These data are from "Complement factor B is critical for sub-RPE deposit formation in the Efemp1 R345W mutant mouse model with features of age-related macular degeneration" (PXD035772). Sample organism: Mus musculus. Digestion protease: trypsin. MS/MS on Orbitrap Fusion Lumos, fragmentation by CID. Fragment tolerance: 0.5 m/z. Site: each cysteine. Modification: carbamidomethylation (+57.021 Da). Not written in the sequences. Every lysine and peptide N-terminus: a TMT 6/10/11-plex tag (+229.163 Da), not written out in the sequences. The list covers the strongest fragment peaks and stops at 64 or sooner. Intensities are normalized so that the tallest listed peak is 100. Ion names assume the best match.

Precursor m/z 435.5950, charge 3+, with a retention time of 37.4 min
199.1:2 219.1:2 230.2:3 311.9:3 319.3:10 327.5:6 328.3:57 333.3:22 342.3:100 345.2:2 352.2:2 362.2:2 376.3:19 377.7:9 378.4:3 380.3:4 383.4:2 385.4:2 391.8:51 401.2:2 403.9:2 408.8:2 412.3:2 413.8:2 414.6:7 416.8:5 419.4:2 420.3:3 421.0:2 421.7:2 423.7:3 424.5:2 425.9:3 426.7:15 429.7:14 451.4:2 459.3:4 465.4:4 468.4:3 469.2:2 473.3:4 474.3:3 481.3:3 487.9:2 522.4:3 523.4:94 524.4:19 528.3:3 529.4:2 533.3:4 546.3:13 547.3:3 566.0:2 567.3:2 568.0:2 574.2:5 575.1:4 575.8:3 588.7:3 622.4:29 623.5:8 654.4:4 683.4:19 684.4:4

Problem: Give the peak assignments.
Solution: 333.3 = b4-H2O++ | 342.3 = b4++ | 376.3 = y1 | 380.3 = y4++ | 391.8 = b5++ | 429.7 = prec-H2O+++ | 459.3 = b2 | 487.9 = y6++ | 523.4 = y2 | 524.4 = y2 M+1 | 528.3 = b3-H2O | 529.4 = b3-H2O M+1 | 546.3 = b3 | 547.3 = b3 M+1 | 622.4 = y3 | 623.5 = y3 M+1 | 683.4 = b4 | 684.4 = b4 M+1

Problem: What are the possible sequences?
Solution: TQSHVFK 99%

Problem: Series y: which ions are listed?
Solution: y1, y2, y3, y4 and y6.

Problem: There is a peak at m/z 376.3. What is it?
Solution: The signal at m/z 376.3 is annotated y1: the last residue (K), charge 1+.